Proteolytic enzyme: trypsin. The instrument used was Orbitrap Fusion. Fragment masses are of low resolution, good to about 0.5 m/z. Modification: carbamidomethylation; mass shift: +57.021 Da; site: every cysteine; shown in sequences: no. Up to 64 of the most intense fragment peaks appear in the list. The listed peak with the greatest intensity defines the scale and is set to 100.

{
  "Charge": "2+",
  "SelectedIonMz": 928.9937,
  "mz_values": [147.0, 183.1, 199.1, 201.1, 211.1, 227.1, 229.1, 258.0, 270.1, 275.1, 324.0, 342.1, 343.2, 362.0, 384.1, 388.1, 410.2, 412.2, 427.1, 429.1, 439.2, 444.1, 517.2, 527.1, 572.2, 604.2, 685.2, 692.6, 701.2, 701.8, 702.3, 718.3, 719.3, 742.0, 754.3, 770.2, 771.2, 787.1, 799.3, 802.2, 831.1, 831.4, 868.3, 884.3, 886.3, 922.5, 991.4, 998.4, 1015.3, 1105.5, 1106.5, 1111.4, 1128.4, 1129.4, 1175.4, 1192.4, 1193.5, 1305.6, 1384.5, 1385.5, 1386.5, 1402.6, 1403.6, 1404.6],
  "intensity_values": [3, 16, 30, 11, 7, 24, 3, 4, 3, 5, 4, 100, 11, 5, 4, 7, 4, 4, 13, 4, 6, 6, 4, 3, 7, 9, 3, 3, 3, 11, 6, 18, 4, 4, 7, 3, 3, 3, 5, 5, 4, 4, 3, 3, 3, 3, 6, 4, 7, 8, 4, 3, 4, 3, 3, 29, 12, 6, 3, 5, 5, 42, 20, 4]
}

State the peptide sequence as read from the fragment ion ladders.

The precursor ion at m/z 928.9937 carries charge 2+, so its neutral mass is 1855.973 Da.

y ions: C-terminus first, starting mass water plus a proton (19.018):
y1 147.0: +128.0 = K/Q
y2 275.1: +128.1 = K/Q
y3 388.1: +113.0 = L/I
y4 517.2: +129.1 = E
y5 604.2: +87.0 = S
y6 718.3: +114.1 = N
y7 831.4: +113.1 = L/I
y8 991.4: +160.0 = C(+57.02)
y9 1105.5: +114.1 = N
y10 1192.4: +86.9 = S
y11 1305.6: +113.2 = L/I
y12 1402.6: +97.0 = P
What is left from the last y ion to MH+: 454.4 = a gap, left open

We read the b series from the N-terminus, starting from a proton (1.007):
b2 227.1: +226.1 = a gap that fits E + P, or L/I + L/I (order open)
b3 342.1: +115.0 = D

The complement of y 1402.6 lies 113.3 from b 342.1: L/I

Sequence with mass gaps: [gap 226.1]DLPLSNCLNSEL(K/Q)(K/Q). Any L could be I.

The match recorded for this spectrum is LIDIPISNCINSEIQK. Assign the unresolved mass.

226.1 Da is LI, whose residues add up to 226.168.
Calculated mass 1855.971 Da; observed 1855.973 Da.

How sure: near certain
Peak identities: y1 at 147.0; a2 at 199.1; b2 at 227.1; y2-NH3 at 258.0; y2 at 275.1; b3-H2O at 324.0; b3 at 342.1; y3 at 388.1; a4 at 427.1; y4 at 517.2; y5 at 604.2; y6-NH3 at 701.2; y12++ at 701.8; y6 at 718.3; y6 M+1 at 719.3; y7 at 831.4; y8 at 991.4; y9 at 1105.5; y9 M+1 at 1106.5; y10-NH3 at 1175.4; y10 at 1192.4; y10 M+1 at 1193.5; y11 at 1305.6; y12-NH3 at 1385.5; y12-NH3 M+1 at 1386.5; y12 at 1402.6; y12 M+1 at 1403.6